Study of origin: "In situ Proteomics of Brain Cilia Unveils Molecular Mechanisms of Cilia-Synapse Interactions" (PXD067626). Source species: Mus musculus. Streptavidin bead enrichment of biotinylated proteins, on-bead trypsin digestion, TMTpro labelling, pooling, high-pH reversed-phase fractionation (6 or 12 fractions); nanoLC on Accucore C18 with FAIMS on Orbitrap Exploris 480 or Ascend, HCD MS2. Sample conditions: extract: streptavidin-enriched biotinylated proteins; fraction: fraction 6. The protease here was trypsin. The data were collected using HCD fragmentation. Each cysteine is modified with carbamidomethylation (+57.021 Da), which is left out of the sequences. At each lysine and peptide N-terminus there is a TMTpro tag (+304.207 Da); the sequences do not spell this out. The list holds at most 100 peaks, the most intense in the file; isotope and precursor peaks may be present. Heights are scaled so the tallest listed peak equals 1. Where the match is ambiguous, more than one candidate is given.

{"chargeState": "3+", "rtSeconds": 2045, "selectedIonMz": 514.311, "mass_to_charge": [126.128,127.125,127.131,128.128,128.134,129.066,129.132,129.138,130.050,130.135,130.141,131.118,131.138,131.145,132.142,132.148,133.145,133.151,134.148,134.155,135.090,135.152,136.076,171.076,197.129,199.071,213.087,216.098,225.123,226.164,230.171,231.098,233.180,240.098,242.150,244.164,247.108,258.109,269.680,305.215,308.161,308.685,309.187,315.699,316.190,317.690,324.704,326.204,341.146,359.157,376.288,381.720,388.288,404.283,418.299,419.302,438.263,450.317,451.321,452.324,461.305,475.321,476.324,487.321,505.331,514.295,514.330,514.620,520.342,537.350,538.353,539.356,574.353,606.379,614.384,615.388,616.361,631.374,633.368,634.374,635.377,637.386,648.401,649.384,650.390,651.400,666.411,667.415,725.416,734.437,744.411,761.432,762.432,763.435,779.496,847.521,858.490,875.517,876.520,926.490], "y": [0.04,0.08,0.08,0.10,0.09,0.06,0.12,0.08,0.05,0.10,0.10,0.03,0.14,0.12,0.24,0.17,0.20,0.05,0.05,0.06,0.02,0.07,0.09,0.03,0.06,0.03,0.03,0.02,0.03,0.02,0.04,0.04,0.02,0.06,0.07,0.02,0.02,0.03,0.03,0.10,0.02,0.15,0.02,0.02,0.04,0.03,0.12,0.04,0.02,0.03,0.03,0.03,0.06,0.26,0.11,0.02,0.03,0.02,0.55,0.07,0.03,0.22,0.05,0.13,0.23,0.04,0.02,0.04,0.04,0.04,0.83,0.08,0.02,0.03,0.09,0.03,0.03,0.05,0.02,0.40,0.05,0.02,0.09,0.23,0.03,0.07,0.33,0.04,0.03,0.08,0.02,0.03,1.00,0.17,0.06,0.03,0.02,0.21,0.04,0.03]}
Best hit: VTEQLQSK
Chance of being right: 0.99
Modified residues: only the fixed ones
Formula: C55[13C]14H119N13[15N]4O21
Calculated monoisotopic mass: 1539.9118 Da
Bonds covered: 7 of 7
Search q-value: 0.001
Protein match: Dystonin (Dst, Q91ZU6)
Protein positions: 4977-4984
Observed mass: 1539.911 Da
Order not shown by the fragments: none
Fragment annotation: 126.128 is reporter; 127.125 is reporter; 127.131 is reporter; 128.128 is reporter; 128.134 is reporter; 129.132 is reporter; 129.138 is reporter; 130.135 is reporter; 130.141 is reporter; 131.138 is reporter; 131.145 is reporter; 132.142 is reporter; 132.148 is reporter; 133.145 is reporter; 133.151 is reporter; 134.148 is reporter; 134.155 is reporter; 135.152 is reporter; 213.087 is internal TE-H2O; 216.098 is internal QS; 226.164 is y1^2+; 231.098 is internal TE; 240.098 is internal EQ-H2O; 242.150 is internal QL; 258.109 is internal EQ; 269.680 is y2^2+; 305.215 is cleaved tag; 324.704 is y3-H2O^2+; 341.146 is internal TEQ-H2O; 359.157 is internal TEQ; 376.288 is a1; 404.283 is b1; 451.321 is y1; 452.324 is y1 13C; 487.321 is b2-H2O; 505.331 is b2; 520.342 is y2-H2O; 538.353 is y2; 539.356 is y2 13C; 606.379 is a3; 616.361 is b3-H2O; 634.374 is b3; 635.377 is b3 13C; 648.401 is y3-H2O; 649.384 is y3-NH3; 650.390 is y3-NH3 13C; 666.411 is y3; 667.415 is y3 13C; 734.437 is a4; 762.432 is b4; 763.435 is b4 13C; 779.496 is y4; 847.521 is a5; 858.490 is b5-NH3; 875.517 is b5; 876.520 is b5 13C